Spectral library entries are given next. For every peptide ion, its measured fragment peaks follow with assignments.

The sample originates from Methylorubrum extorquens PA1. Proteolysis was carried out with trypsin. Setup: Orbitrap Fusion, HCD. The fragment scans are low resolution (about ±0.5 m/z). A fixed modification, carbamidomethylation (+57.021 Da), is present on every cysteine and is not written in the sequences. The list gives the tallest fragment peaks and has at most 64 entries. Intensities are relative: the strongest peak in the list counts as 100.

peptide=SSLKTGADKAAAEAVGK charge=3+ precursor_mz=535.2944
120.23  10
129.16  100 [y1-H2O]
130.16  16
143.05  14
147.06  25 [y1 or a2]
171.10  23
175.23  15 [b2]
186.30  11
204.15  21 [y2]
242.21  9
270.18  14 [b3-H2O]
298.98  14
343.21  14
366.02  9
374.30  18 [y4]
386.71  11
398.01  13
414.48  13
422.79  19 [y9^2+]
434.25  10
435.48  9
442.39  14
456.30  10
464.82  12
471.27  58 [b10-H2O^2+ or y10-H2O^2+]
472.31  15
477.45  10
480.93  13
502.07  13
505.54  9
506.52  35 [y16^3+]
513.17  10
515.75  23 [y11^2+ or b11^2+]
516.83  10
517.59  16
523.27  10
525.89  13
529.43  39 [precursor-H2O^3+]
574.40  30 [y6 or b6]
586.57  11
587.46  11
594.72  45 [y13^2+]
595.48  12
618.47  10
623.22  12
643.78  13
644.72  13
645.39  59 [y7 or b7]
646.52  22
652.36  9
658.94  16 [y14^2+]
659.79  15
668.54  10
680.85  22
695.93  11
714.49  12
715.75  17 [y15^2+]
716.50  51 [y8]
717.53  39
718.34  10
737.49  24
738.37  9
744.43  9
760.62  12
Match confidence: secure, 99%

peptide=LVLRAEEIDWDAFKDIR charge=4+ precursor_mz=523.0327
120.13  16 [immonium F]
129.14  13
130.12  7
159.15  21 [immonium W]
175.15  7 [y1]
185.12  56 [a2]
213.22  19 [b2]
244.14  6
258.07  6
272.17  7
274.11  5
283.03  8
288.13  100 [y2]
289.11  15
299.91  8
301.02  11
302.11  12
344.44  5
375.34  12 [y6^2+]
403.27  8 [y3]
419.05  6
432.92  6 [y7^2+]
444.27  8
487.33  6
489.49  6
490.49  5
496.60  11
500.41  5
505.16  6
507.44  6
517.53  8
525.69  10 [y8^2+]
526.41  10
529.75  6
531.25  13 [y4]
554.33  5
564.76  12
568.92  7
583.43  6 [y9^2+]
586.64  6
589.31  6
599.35  12
600.35  6
620.59  10
626.61  93 [y15^3+]
639.89  6 [y10^2+]
659.58  47 [y16^3+]
678.49  12 [y5]
712.52  7
749.45  13 [y6]
763.37  7
786.49  7
795.56  50 [y13-H2O^2+]
796.41  13
811.53  8 [b7]
827.48  25
828.48  8
844.92  13
845.67  12
864.49  13 [y7]
878.43  5
926.53  9
1128.56  10
1199.64  6
Match confidence: secure, 99%